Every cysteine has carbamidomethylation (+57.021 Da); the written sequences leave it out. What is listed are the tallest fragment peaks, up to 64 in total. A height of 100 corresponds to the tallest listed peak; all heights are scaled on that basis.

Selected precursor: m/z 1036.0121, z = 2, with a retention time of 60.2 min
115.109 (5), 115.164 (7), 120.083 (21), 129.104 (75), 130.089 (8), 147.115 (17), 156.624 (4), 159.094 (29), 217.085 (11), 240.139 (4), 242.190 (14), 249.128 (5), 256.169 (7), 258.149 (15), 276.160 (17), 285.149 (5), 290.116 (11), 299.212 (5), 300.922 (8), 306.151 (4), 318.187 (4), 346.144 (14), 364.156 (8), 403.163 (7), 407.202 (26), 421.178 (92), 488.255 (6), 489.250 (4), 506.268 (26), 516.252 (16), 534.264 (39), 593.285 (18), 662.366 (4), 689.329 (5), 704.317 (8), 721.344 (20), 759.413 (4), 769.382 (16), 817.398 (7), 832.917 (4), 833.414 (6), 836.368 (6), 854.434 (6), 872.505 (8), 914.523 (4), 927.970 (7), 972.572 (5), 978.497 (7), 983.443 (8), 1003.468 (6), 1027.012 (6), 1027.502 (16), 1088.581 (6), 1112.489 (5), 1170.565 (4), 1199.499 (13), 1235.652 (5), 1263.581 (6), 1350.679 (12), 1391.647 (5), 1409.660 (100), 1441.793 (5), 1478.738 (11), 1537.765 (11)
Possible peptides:
1) DTFGLKPISEFDQWMEK | 0.99
Calculated mass: 2069.9768 Da | Mass error: +15.8 ppm | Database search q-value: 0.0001 | From protein: Ethanolamine ammonia-lyase large subunit (eutB, A0A1D2LK93) | Organism: Brochothrix thermosphacta | Neutral mass: 2070.010 Da
Fragment ions: 120.083 = Imm-F, 129.104 = y1-H2O, 130.089 = y1-NH3, 147.115 = y1, 159.094 = Imm-W, 217.085 = b2, 242.190 = int LK, 249.128 = int TF, 258.149 = y2-H2O, 276.160 = y2, 299.212 = int GLK, 306.151 = int TFG, 318.187 = int FGL, 346.144 = b3-H2O, 364.156 = b3, 403.163 = b4-H2O, 407.202 = y3, 421.178 = b4, 506.268 = a5, 516.252 = b5-H2O, 534.264 = b5, 593.285 = y4, 662.366 = b6, 689.329 = int PISEFD, 704.317 = y5-NH3, 721.344 = y5, 759.413 = b7, 769.382 = y12²⁺, 832.917 = b14²⁺, 833.414 = b14²⁺ M+1, 836.368 = y6, 854.434 = y14²⁺, 872.505 = b8, 927.970 = y15²⁺, 978.497 = y16²⁺, 983.443 = y7, 1027.012 = parent-H2O²⁺, 1027.502 = parent-NH3²⁺, 1088.581 = b10, 1112.489 = y8, 1235.652 = b11, 1350.679 = b12, 1391.647 = y11-H2O, 1409.660 = y11, 1478.738 = b13, 1537.765 = y12

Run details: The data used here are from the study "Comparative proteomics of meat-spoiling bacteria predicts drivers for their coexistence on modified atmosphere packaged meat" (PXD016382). Recorded for this sample: material: bacterial cells; medium: meat simulation medium; time: exponential growth phase. Proteins were digested with trypsin. Precursors were fragmented using HCD; instrument: Q Exactive HF-X.